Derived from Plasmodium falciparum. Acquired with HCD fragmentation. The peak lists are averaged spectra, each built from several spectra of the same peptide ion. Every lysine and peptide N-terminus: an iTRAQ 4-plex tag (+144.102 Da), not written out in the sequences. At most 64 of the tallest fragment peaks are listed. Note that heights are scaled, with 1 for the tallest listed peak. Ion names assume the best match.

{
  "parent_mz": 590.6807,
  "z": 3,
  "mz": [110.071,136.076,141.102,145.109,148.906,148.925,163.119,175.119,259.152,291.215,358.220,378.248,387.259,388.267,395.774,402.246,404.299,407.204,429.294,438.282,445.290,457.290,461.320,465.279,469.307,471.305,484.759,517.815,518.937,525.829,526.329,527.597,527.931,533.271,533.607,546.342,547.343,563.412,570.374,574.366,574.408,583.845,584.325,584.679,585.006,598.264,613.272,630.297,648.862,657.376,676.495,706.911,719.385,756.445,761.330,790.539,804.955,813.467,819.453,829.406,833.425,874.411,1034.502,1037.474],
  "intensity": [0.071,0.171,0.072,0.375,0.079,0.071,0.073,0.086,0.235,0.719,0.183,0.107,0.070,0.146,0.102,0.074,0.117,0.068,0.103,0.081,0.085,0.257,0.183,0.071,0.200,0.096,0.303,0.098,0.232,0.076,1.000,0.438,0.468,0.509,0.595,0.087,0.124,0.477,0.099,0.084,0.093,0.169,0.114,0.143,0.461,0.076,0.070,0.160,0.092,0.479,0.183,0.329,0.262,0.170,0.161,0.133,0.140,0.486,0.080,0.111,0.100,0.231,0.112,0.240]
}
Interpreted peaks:
y1 +K	291.215
y2 +K	563.412
y3 +I	676.495
y4 +N	790.539
y4^2	395.774
y5^2 +F	469.307
y6^2 +N	526.329
y7^2 +D	583.845
y8^2 +F	657.376
y9^2 +V	706.911
y10^2 +V	756.445
b1 +N	259.152
b2 +V	358.220
b3 +V	457.290
b5 +FD	719.385
b6 +N	833.425
y4-17^2	387.259
y6-17^2	517.815
y8-17^2	648.862
a3	429.294
p-18^3	584.679
p-17^3	585.006
tag ion	145.109
Best hit: NVVFDNFNIKK
Confidence: very strong, 99%
Formula: C74[13C]9H132N19[15N]3O20 | Share of listed intensity explained: 48% | Bonds covered: 10 of 10 | Order not fixed by the main ion series: none